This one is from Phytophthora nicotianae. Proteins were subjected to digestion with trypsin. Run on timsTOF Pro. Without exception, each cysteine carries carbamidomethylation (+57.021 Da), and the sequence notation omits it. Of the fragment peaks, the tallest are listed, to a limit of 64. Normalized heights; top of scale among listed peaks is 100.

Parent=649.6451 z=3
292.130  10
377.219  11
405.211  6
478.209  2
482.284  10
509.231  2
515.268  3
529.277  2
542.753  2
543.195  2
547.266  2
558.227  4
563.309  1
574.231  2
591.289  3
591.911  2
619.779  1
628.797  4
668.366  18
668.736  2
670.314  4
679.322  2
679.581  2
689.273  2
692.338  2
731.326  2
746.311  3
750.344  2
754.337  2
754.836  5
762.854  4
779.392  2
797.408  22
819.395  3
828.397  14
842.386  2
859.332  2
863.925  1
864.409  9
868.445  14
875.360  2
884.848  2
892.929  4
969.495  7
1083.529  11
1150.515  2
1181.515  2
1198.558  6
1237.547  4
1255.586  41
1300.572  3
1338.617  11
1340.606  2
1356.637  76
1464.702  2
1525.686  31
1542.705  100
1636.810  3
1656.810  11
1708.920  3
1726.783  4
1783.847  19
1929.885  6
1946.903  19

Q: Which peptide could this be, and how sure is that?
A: YGAIWTGDNTAEWGHLR
Confidence in the match: very high

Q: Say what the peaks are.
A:
482.284	y(4)
668.366	y(5)
797.408	y(6)
868.445	y(7)
969.495	y(8)
1083.529	y(9)
1198.558	y(10)
1255.586	y(11)
1356.637	y(12)
1542.705	y(13)
828.397	y(14)^2
863.925	y(15)^2
1783.847	y(16)
292.130	b(3)
405.211	b(4)
591.289	b(5)
692.338	b(6)
1150.515	b(11)
779.392	y(6)-H2O
1181.515	y(10)-NH3
1237.547	y(11)-H2O
619.779	y(11)-NH3^2
1338.617	y(12)-H2O
670.314	y(12)-NH3^2
1525.686	y(13)-NH3
762.854	y(13)-H2O^2
819.395	y(14)-H2O^2
377.219	a(4)
1946.903	p

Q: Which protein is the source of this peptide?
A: Glucosidase II subunit alpha (L916_03084, W2JN61), residues 674 to 690; the same sequence is also encoded elsewhere (other genes: 7).

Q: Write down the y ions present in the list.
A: y4, y5, y6, y7, y8, y9, y10, y11, y12, y13, y14, y15 and y16.

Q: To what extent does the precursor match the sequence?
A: That is an error of +3.3 ppm, since the calculated m/z is 649.6430.

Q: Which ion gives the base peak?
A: The peak at m/z 1542.705 is the ion y(13), which here means the last 13 residues (WTGDNTAEWGHLR), charge 1+.